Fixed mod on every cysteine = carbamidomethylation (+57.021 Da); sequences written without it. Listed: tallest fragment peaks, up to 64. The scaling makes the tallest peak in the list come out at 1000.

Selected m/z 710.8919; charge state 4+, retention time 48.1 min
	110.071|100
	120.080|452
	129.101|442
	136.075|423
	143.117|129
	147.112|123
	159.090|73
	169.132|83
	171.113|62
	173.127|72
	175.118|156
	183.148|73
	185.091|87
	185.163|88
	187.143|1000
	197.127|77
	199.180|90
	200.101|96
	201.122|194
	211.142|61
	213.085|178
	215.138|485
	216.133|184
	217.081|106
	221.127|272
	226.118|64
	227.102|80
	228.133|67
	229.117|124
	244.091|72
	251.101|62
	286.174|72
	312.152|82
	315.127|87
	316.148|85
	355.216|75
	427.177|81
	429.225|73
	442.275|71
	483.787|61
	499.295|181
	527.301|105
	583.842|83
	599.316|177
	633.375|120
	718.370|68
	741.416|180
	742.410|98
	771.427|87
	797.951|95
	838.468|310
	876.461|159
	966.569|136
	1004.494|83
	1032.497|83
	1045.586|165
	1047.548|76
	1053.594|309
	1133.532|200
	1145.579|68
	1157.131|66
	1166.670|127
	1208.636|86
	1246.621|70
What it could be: {"TLAQDPSKYEILSEVISKEPLGPAVR": 0.99}
Modified residues: none | Calculated mass: 2839.5331 Da | Precursor error: +1.9 ppm | Explained intensity: 67% | Bond coverage: 16 of 25 | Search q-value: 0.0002 | Neutral mass: 2839.538 Da | Order not fixed by the main ion series: T1-L2, Q4-D5, P6-Y9, S13-E14, P20-L21, P23-V25
Marked peaks:
175.118	y1+
442.275	y4+
499.295	y5+
355.216	y7++
838.468	y8+
966.569	y9+
483.787	y9++
1053.594	y10+
527.301	y10++
1166.670	y11+
583.842	y11++
633.375	y12++
741.416	y14++
797.951	y15++
771.427	y21+++
215.138	b2+
286.174	b3+
1004.494	b9+
1133.532	b10+
1246.621	b11+
197.127	b2-H2O+
187.143	a2+
143.117	internal LG-CO
171.113	internal LG
173.127	internal LS-CO
183.148	internal PL-CO
185.091	internal PS
200.101	internal AQ
201.122	internal LS
211.142	internal PL
213.085	internal DP
216.133	internal SK
217.081	internal SE
226.118	internal GPA
227.102	internal EP
229.117	internal EV
244.091	internal QD
315.127	internal AQD
316.148	internal SEV
718.370	internal PSKYEI
136.075	imm. Y

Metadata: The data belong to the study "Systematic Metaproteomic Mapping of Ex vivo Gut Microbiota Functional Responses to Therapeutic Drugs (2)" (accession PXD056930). Conditions of this sample: organism: human gut metagenome; material: feces (ex vivo cultured gut microbiota). The protease used was trypsin. Data were collected with HCD fragmentation on Orbitrap Exploris 480.